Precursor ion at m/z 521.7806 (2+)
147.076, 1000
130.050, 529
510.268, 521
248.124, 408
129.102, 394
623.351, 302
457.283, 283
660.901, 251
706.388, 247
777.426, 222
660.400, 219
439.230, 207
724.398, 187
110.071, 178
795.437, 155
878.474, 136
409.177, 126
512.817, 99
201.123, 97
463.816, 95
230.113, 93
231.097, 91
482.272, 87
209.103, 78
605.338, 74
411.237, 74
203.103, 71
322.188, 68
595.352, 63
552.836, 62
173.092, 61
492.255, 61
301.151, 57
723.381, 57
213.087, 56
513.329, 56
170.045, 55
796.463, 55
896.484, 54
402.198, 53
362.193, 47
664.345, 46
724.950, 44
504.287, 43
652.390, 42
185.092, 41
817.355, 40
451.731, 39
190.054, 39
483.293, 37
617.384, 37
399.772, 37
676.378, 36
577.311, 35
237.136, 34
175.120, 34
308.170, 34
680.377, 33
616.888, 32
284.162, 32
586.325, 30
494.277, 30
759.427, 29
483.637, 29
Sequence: TTVHAITATQ 0.99
Modified residues: none
Calculated monoisotopic mass: 1041.5455 Da
Mass error: +1.1 ppm
Backbone bonds with an ion: 7 of 9
Protein: Glyceraldehyde-3-phosphate dehydrogenase (GAPDH, P04406)
Order taken from the database: V3-H4
Ions assigned: 110.071 (imm(H)); 130.050 (y1-NH3); 147.076 (y1); 173.092 (int(TA)); 185.092 (b2-H2O); 201.123 (int(TV)); 203.103 (b2); 209.103 (int(HA)); 230.113 (y2-H2O); 231.097 (y2-NH3); 237.136 (int(VH)); 248.124 (y2); 284.162 (b3-H2O); 301.151 (y3-H2O); 308.170 (int(VHA)); 322.188 (int(HAI)); 362.193 (y7-H2O++); 402.198 (y4-H2O); 411.237 (a4); 439.230 (b4); 482.272 (a5); 492.255 (b5-H2O); 510.268 (b5); 586.325 (y6-H2O); 595.352 (a6); 605.338 (b6-H2O); 623.351 (b6); 706.388 (b7-H2O); 723.381 (y7-H2O); 724.398 (b7); 777.426 (b8-H2O); 795.437 (b8); 878.474 (b9-H2O); 896.484 (b9)

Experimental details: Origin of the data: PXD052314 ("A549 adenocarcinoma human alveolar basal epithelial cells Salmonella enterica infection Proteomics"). Organisms in this study: Escherichia coli and Homo sapiens. The sample: strain: A549; material: cells. Data were acquired on peptides that had not been treated with a protease. Instrument: Orbitrap Exploris 480 (fragmentation by HCD).